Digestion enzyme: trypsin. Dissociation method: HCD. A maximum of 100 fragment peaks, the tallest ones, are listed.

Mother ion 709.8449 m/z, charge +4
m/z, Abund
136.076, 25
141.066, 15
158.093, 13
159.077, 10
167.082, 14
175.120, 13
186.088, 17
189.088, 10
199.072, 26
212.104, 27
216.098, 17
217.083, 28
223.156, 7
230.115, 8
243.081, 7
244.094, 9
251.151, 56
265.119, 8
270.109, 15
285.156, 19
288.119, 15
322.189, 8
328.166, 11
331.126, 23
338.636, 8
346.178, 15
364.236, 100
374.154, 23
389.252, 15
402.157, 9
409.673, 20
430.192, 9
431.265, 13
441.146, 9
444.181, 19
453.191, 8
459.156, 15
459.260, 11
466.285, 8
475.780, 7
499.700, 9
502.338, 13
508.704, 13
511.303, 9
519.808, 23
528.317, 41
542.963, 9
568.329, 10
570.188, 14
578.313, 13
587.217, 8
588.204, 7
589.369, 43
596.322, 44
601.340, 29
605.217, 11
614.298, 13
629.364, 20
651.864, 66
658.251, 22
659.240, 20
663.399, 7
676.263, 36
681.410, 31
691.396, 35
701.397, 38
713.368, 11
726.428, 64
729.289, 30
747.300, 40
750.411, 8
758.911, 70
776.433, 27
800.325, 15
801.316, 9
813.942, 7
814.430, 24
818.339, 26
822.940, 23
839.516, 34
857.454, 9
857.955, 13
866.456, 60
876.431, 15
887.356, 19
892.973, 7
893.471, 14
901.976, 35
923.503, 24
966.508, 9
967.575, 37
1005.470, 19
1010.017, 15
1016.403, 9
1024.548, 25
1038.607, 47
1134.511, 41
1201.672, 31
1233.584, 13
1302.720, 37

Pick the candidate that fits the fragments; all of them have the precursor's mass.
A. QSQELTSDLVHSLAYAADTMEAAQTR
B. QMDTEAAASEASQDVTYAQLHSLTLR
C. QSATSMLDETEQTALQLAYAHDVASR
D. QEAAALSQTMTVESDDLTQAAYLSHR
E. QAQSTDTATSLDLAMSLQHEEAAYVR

B fits best. Per candidate, the matched b and y ions number 2 for A, 22 for B, 2 for C, 1 for D and 2 for E.

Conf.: 0.99
Peaks accounted for: {"y13²⁺": 758.911, "y11²⁺": 651.864, "y6": 726.428, "y15²⁺": 866.456, "int(LH)": 251.151, "y9": 1038.607, "y5": 589.369, "b7": 747.300, "y12²⁺": 701.397, "y8": 967.575, "y11": 1302.720, "b6": 676.263, "y16²⁺": 901.976, "y7": 839.516, "y10": 1201.672, "b7-H2O": 729.289, "y10²⁺": 601.340, "int(DT)": 217.083, "int(AAS-H2O)": 212.104, "b8": 818.339, "int(DT-H2O)": 199.072, "Imm-Y": 136.076, "y14-NH3²⁺": 814.430, "y14²⁺": 822.940, "int(SQD)": 331.126, "y9²⁺": 519.808, "b6-H2O": 658.251, "b6-NH3": 659.240, "b9-H2O": 887.356, "int(SQ)": 216.098, "b8-H2O": 800.325, "y3": 389.252, "y18²⁺": 1010.017, "int(AS-H2O)": 141.066, "int(ASE-H2O)": 270.109, "int(ASE)": 288.119, "b4-NH3": 459.156, "y16-NH3²⁺": 893.471, "y4": 502.338, "y15-H2O²⁺ isotope": 857.955, "y1": 175.120, "y1-NH3": 158.093, "int(DT-CO)": 189.088, "int(AS)": 159.077, "y15-H2O²⁺": 857.454, "b8-NH3": 801.316, "int(QD)": 244.094, "b10-H2O": 1016.403, "int(SQDV)": 430.192, "int(TY)": 265.119, "int(AAS)": 230.115, "b5-H2O": 587.217, "b2-NH3": 243.081, "y8-NH3²⁺": 475.780, "y16-H2O²⁺": 892.973, "b5-NH3": 588.204, "int(LH-CO)": 223.156, "y14-H2O²⁺": 813.942}